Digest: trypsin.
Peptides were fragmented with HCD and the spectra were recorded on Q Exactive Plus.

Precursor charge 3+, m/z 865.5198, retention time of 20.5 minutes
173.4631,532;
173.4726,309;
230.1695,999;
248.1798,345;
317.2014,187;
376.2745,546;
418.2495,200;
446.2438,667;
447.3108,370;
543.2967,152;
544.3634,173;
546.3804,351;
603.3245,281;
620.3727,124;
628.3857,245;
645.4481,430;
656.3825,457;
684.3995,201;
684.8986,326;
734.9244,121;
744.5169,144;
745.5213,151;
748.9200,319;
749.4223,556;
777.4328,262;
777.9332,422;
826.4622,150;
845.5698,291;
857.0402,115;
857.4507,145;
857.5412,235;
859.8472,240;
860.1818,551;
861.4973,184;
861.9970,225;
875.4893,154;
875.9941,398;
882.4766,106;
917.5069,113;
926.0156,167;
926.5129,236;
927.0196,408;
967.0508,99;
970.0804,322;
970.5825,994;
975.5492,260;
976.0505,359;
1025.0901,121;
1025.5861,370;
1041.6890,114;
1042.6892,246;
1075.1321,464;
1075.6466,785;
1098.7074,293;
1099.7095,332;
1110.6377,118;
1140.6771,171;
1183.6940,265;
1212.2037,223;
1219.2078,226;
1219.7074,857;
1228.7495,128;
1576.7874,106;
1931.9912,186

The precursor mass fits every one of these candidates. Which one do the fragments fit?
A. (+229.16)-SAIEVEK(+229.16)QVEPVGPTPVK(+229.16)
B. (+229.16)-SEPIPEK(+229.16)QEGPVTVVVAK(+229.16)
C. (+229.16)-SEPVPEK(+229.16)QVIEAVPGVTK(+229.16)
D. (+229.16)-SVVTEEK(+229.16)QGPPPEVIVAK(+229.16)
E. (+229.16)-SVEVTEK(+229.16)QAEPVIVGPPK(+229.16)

The peptide is (+229.16)-SEPIPEK(+229.16)QEGPVTVVVAK(+229.16) (B). Ion matches (b and y): 2 for A, 23 for B, 5 for C, 5 for D and 2 for E.

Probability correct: 99%
Fragment ions:
376.2745 → y(1) +K(+229.16)
447.3108 → y(2) +A
546.3804 → y(3) +V
645.4481 → y(4) +V
744.5169 → y(5) +V
845.5698 → y(6) +T
1041.6890 → y(8) +PV
1098.7074 → y(9) +G
857.0402 → y(12)^2+ +K(+229.16)QE
970.0804 → y(14)^2+ +PE
317.2014 → b(1) +(+229.16)-S
446.2438 → b(2) +E
543.2967 → b(3) +P
656.3825 → b(4) +I
882.4766 → b(6) +PE
620.3727 → b(7)^2+ +K(+229.16)
684.3995 → b(8)^2+ +Q
748.9200 → b(9)^2+ +E
777.4328 → b(10)^2+ +G
875.4893 → b(12)^2+ +PV
926.0156 → b(13)^2+ +T
975.5492 → b(14)^2+ +V
1025.0901 → b(15)^2+ +V
917.5069 → b(13)-NH3^2+
418.2495 → a(2)
628.3857 → a(4)
859.8472 → parent-NH3^3+
230.1695 → cleaved tag
684.8986 → b(8)^2+ isotope
749.4223 → b(9)^2+ isotope
777.9332 → b(10)^2+ isotope
857.5412 → y(12)^2+ isotope
860.1818 → parent-NH3^3+ isotope
926.5129 → b(13)^2+ isotope
927.0196 → b(13)^2+ 2nd isotope
976.0505 → b(14)^2+ isotope
1099.7095 → y(9) isotope